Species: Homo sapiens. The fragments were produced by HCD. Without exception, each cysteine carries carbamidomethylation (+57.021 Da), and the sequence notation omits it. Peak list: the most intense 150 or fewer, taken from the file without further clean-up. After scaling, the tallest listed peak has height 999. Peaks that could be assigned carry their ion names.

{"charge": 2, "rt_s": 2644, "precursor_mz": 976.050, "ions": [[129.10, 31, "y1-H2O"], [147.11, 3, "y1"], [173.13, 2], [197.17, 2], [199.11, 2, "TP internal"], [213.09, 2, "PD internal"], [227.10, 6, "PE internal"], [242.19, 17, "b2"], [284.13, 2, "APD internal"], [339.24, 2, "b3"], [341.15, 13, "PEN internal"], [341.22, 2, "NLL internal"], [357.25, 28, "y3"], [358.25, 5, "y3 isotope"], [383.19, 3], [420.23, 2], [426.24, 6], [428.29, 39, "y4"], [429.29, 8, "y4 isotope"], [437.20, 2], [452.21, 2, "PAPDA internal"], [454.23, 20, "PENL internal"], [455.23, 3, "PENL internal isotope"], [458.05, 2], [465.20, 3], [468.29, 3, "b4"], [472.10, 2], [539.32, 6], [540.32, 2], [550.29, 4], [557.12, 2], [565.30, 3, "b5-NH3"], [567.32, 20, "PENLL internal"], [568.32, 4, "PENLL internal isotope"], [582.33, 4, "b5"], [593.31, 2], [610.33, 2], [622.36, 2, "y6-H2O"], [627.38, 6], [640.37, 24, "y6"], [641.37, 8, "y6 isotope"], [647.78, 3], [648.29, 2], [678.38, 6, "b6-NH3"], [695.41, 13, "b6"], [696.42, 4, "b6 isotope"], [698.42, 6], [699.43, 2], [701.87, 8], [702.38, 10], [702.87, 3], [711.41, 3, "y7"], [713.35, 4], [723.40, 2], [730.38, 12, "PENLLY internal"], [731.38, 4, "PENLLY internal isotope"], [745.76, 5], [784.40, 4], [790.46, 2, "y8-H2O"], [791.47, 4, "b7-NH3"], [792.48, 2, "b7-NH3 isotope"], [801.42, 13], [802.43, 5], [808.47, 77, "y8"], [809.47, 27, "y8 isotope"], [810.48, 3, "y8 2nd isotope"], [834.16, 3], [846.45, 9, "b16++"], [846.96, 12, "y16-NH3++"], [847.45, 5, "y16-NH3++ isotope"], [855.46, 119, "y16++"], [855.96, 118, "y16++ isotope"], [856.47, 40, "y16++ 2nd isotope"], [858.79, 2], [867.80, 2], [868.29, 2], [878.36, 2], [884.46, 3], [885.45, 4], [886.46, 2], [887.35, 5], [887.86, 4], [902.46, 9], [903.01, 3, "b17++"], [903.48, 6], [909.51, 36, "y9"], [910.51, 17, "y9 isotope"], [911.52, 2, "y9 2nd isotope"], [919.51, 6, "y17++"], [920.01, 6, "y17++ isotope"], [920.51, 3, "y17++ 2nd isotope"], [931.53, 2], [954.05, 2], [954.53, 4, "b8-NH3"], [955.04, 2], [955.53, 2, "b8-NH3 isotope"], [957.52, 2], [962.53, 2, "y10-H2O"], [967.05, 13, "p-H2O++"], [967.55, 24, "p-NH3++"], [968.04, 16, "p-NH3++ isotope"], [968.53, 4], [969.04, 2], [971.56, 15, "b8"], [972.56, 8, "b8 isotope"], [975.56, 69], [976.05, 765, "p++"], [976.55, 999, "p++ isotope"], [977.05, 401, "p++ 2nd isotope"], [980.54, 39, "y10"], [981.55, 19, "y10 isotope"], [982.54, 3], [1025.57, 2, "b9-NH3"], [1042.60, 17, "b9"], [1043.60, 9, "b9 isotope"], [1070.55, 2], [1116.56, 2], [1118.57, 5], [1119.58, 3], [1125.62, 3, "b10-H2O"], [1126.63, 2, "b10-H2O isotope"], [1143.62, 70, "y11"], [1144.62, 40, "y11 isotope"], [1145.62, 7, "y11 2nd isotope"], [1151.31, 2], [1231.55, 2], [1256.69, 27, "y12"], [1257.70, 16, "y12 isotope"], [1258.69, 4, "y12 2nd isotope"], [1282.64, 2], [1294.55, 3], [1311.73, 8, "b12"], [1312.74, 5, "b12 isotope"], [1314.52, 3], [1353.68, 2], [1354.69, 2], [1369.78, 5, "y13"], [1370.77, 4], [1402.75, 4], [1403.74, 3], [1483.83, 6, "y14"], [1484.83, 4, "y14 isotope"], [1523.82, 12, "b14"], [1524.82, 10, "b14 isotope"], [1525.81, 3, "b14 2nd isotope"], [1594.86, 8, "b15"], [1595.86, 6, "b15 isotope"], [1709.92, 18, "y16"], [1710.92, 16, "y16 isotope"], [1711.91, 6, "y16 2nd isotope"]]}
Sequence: LKPENLLYATPAPDAPLK (high, 99%)
Elemental formula: C91H147N21O26; Bonds covered: 16 of 17; Source protein: Calcium/calmodulin-dependent protein kinase type IV (CAMK4, Q16566); Protein positions: 165-182; Taxon: Homo sapiens; Observed mass: 1950.085 Da; Order not shown by the fragments: P13-D14